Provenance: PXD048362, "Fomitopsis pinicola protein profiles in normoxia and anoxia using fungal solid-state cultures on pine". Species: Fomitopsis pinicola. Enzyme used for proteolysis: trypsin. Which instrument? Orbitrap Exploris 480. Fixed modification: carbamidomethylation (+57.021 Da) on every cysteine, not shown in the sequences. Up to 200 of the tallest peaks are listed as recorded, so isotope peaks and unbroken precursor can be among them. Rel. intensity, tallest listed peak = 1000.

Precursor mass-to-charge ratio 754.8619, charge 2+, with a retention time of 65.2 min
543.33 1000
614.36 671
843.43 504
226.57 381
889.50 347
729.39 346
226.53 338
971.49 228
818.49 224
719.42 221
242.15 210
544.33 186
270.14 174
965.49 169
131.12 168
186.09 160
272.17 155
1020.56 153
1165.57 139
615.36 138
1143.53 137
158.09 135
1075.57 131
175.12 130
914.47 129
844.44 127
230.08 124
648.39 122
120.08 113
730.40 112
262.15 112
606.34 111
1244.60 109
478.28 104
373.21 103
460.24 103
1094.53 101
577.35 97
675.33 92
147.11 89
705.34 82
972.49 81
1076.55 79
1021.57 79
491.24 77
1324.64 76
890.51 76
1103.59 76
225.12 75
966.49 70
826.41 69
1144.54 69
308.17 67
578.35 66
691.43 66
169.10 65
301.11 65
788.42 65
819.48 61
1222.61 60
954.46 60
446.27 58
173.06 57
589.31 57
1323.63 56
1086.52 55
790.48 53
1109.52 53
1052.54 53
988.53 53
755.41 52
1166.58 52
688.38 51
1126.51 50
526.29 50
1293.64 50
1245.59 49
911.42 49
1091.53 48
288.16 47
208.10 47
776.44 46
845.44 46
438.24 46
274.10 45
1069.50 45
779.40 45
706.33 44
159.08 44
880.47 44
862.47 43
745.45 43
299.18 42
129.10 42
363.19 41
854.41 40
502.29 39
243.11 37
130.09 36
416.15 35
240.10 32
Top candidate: NAGTAEFLVDQMGR
Estimated probability: 90%
Mods: none
Formula: C63H101N19O22S
Theoretical neutral mass: 1507.7089 Da
Matched intensity: 12%
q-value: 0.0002
Observed mass: 1507.709 Da
Order taken from the database: N1-A2, F7-L8, V9-D10, M12-G13
Assigned peaks: 120.08 is imm. F, 158.09 is a2, 175.12 is y1, 186.09 is b2, 243.11 is b3, 363.19 is y3, 491.24 is y4, 705.34 is y6, 706.33 is y6 isotope, 965.49 is y8, 1094.53 is y9, 1165.57 is y10, 1166.58 is y10 isotope, 1323.63 is y12, 1324.64 is y12 isotope
Probably mixed in: LQGLGHLVAMTGDGANDAPALSR (3+), giving 242.15 is b2, 262.15 is y2, 543.33 is y5, 606.34 is b6, 614.36 is y6, 719.42 is b7, 729.39 is y7, 818.49 is b8, 843.43 is y8, 914.47 is y9, 971.49 is y10, 1086.52 is y11